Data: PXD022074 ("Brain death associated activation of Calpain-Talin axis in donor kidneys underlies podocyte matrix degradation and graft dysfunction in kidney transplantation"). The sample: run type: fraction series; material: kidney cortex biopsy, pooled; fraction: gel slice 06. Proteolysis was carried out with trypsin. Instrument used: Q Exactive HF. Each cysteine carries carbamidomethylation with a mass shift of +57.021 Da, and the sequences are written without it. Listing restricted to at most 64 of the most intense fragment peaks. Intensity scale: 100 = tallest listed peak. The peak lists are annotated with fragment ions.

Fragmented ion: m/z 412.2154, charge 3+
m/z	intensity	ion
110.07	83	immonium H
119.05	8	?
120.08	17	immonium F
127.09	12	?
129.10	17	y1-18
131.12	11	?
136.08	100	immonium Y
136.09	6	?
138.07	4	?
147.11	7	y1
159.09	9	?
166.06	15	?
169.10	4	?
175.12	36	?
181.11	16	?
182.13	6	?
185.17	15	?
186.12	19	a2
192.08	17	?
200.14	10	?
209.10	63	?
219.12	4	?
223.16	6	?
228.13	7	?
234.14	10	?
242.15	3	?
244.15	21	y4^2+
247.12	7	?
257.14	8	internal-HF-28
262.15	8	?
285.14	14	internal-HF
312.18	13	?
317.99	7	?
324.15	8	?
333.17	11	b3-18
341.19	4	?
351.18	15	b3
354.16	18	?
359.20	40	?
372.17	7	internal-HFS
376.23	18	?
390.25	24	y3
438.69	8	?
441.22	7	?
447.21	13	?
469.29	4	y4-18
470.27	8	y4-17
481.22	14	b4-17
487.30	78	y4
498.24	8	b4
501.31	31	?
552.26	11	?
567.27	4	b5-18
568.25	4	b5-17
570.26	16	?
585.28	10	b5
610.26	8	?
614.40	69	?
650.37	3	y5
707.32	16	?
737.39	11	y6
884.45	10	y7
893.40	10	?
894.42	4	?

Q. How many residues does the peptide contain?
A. Peptide length = 10 residues.

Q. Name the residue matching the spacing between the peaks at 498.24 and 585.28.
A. gap=87.04; residue=serine (S); residue mass=87.03

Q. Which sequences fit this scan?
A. NVHFSYPSRK - almost certain, 99%